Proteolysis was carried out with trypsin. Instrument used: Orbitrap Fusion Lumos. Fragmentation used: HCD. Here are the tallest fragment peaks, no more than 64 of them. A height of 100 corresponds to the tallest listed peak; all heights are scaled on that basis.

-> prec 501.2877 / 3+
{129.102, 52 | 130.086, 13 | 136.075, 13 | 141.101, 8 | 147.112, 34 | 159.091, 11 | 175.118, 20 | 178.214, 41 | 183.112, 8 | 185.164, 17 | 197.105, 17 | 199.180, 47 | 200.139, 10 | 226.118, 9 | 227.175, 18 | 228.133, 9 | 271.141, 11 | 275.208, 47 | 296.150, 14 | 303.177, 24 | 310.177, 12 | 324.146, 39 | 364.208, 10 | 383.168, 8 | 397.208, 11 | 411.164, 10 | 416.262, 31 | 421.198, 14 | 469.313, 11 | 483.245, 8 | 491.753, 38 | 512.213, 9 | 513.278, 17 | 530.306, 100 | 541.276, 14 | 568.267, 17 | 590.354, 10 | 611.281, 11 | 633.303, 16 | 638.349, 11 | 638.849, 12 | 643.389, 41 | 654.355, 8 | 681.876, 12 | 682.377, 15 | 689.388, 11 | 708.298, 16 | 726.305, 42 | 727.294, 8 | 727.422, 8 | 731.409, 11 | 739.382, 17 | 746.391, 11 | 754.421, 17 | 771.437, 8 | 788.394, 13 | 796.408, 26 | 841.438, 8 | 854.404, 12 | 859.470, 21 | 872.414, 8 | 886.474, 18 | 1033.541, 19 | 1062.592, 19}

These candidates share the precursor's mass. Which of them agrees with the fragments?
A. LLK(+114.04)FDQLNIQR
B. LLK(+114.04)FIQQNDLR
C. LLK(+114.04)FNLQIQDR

The answer is A. How many b and y ions does each candidate match? 12 for A, 6 for B and 6 for C.

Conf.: secure, 99%
Assigned peaks:
y1 +R: 175.12
y2 +Q: 303.18
y3 +I: 416.26
y4 +N: 530.31
y5 +L: 643.39
y7 +DQ: 886.47
y8 +F: 1033.54
y9²⁺ +K(+114.04): 638.35
b2 +LL: 227.18
b3 +K(+114.04): 469.31
b5 +FD: 731.41
b6 +Q: 859.47
y4-NH3: 513.28
y6-NH3: 754.42
a2: 199.18
internal K(+114.04)FDQ: 633.30
y9²⁺ isotope: 638.85